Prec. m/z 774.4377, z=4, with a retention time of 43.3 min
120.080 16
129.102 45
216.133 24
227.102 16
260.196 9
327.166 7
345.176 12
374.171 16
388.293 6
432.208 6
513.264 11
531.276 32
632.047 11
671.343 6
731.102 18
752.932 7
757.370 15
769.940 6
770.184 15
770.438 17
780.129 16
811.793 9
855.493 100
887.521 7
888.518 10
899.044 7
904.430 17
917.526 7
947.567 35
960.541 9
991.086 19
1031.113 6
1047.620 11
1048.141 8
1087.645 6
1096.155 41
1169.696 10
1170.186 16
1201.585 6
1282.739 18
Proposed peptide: SKESVPEFPLSPPKKKDLSLEEIQKKL (99%)
PTMs: none
Share of listed intensity explained: 85%
Backbone bonds with an ion: 14 of 26
Residues whose order the peaks leave open: S1-K2, P6-E7, P13-L18, S19-L20, E21-Q24, K26-L27
Assignments:
120.080 16 imm F
129.102 45 unknown
216.133 24 b2+
227.102 16 int. PE
260.196 9 y2+
327.166 7 b3-H2O+
345.176 12 b3+
374.171 16 int. PEF
388.293 6 y3+
432.208 6 b4+
513.264 11 b5-H2O+
531.276 32 b5+
632.047 11 y16+++
671.343 6 int. PEFPLS
731.102 18 y19+++
752.932 7 unknown
757.370 15 b7+
769.940 6 precursor-H2O++++
770.184 15 precursor-NH3++++
770.438 17 precursor-NH3++++ iso1
780.129 16 y20+++
811.793 9 unknown
855.493 100 y22+++
887.521 7 y7+
888.518 10 y23+++
899.044 7 y15++
904.430 17 b8+
917.526 7 y24+++
947.567 35 y16++
960.541 9 y25+++
991.086 19 y17++
1031.113 6 unknown
1047.620 11 y18++
1048.141 8 unknown
1087.645 6 y9+
1096.155 41 y19++
1169.696 10 y20++
1170.186 16 unknown
1201.585 6 unknown
1282.739 18 y22++

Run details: Biological source: Homo sapiens. The technique used to fragment the peptides was HCD.